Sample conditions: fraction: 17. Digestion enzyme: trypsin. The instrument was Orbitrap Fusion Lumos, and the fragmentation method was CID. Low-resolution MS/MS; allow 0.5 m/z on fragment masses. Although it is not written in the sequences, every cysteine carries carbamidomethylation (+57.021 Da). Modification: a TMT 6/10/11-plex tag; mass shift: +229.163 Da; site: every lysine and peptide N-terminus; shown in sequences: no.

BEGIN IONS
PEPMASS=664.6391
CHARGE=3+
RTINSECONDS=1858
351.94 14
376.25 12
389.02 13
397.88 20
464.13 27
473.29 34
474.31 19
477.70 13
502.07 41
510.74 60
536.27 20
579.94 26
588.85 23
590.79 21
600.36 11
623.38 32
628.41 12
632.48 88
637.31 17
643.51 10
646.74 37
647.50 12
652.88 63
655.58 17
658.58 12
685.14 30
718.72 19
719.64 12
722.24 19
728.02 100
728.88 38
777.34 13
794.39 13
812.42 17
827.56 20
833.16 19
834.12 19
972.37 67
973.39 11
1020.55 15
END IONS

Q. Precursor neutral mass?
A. Using (m/z − 1.00728) × 3, the mass is 1990.895 Da.

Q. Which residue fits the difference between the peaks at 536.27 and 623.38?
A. Observed 87.11, residue mass 87.03, matched to serine (S).

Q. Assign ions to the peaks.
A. 376.25 (y1 +K) | 536.27 (y2 +C) | 623.38 (y3 +S) | 794.39 (y5 +GN) | 1020.55 (y7 +PE) | 510.74 (y7²⁺) | 812.42 (b5) | 972.37 (b6 +C) | 628.41 (b9²⁺ +PEG) | 685.14 (b10²⁺ +N) | 777.34 (y5-NH3) | 637.31 (b3-NH3) | 477.70 (b6-H2O²⁺) | 590.79 (y8²⁺ or b8-H2O²⁺) | 973.39 (b6+i)

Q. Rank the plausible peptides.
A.
1. YM(+15.99)NGTCPEGNSCK: very strong